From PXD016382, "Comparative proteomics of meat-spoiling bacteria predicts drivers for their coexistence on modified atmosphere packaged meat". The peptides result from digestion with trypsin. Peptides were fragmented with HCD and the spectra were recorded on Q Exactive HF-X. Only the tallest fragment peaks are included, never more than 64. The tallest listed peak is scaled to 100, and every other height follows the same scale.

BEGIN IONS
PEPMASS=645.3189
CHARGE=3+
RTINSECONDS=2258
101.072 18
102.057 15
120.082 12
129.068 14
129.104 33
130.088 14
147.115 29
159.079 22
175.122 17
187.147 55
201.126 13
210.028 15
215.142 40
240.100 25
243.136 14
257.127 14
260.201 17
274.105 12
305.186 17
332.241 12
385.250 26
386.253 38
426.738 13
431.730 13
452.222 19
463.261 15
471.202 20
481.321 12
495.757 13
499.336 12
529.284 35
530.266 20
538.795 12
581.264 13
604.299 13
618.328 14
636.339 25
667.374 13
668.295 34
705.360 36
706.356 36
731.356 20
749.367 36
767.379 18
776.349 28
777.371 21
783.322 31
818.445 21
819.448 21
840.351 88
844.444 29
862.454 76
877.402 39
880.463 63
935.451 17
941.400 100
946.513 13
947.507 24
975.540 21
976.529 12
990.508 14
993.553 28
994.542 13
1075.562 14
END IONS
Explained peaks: 941.400 -> y9 | 840.351 -> y8 | 862.454 -> b8-H2O | 880.463 -> b8 | 187.147 -> internal-TL-CO | 215.142 -> internal-TL | 877.402 -> y9-CH4SO | 749.367 -> b7-H2O | 668.295 -> y6 | 129.104 -> y1-H2O | 783.322 -> y7 | 147.115 -> y1 | 776.349 -> y8-CH4SO | 993.553 -> b9 | 385.250 -> internal-LITG | 240.100 -> b2-H2O | 159.079 -> internal-TG | 975.540 -> b9-H2O | 471.202 -> y9²⁺ | 452.222 -> y4 | 767.379 -> b7 | 101.072 -> imm. Q | 305.186 -> y3 | 102.057 -> a1 | 130.088 -> y1-NH3 | 431.730 -> b8-H2O²⁺ | 604.299 -> y6-CH4SO | 581.264 -> y5 | 274.105 -> internal-TGD | 976.529 -> b9-NH3 | 538.795 -> b10-H2O²⁺
Sequences that fit:
1) EQGIHTTLITGDSEM(ox)TGK	99%
Elemental formula: C79H132N22O32S | Precursor error: +12.9 ppm | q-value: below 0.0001 | Organism: Leuconostoc gelidum